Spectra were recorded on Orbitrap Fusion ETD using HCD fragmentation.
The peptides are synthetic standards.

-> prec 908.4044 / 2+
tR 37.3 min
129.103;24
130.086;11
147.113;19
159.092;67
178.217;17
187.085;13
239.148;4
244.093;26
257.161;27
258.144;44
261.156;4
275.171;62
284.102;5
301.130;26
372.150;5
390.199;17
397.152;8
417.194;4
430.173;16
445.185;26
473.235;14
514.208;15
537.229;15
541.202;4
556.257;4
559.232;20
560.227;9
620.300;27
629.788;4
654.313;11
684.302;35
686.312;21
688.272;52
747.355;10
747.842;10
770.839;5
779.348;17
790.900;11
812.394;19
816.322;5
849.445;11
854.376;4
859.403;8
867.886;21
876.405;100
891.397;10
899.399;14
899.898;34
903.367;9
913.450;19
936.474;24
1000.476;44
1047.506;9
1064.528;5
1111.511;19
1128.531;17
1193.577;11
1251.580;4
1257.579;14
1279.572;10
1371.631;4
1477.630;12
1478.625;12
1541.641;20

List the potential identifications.
(pyro)-QFWNEQSTKFM(ox)DQK, confident, 99%

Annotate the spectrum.
y1-H2O = 129.103 | y1-NH3 = 130.086 | y1 = 147.113 | imm(W) = 159.092 | int NE = 244.093 | y2-H2O = 257.161 | y2-NH3 = 258.144 | y2 = 275.171 | int WN = 301.130 | int NEQ = 372.150 | y3 = 390.199 | a3 = 417.194 | int WNE = 430.173 | b3 = 445.185 | y4-CH4SO = 473.235 | y4 = 537.229 | y9-NH3++ = 556.257 | b4 = 559.232 | b4 iso1 = 560.227 | y10-H2O++ = 620.300 | y11-CH4SO++ = 654.313 | y5 = 684.302 | y11++ = 686.312 | b5 = 688.272 | y12-CH4SO++ = 747.355 | y12-NH3++ = 770.839 | y12++ = 779.348 | y6 = 812.394 | b6 = 816.322 | y7-CH4SO = 849.445 | p-CH4SO++ = 876.405 | p-H2O++ = 899.399 | p-NH3++ = 899.898 | b7 = 903.367 | y7 = 913.450 | y8-CH4SO = 936.474 | y8 = 1000.476 | y9-CH4SO = 1064.528 | y9-NH3 = 1111.511 | y9 = 1128.531 | y10-CH4SO = 1193.577 | a10 = 1251.580 | y10 = 1257.579 | b10 = 1279.572 | y11 = 1371.631 | b12-CH4SO = 1477.630 | b12-CH4SO iso1 = 1478.625 | b12 = 1541.641

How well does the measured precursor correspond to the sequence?
Theoretical m/z 908.4040; mass error +0.5 ppm.

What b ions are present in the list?
b3, b4, b5, b6, b7, b10 and b12.

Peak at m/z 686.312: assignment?
The peak at m/z 686.312 is the ion y11++, which here means the last 11 residues (NEQSTKFMDQK), charge 2+.

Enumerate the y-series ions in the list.
y1, y2, y3, y4, y5, y6, y7, y8, y9, y10, y11 and y12.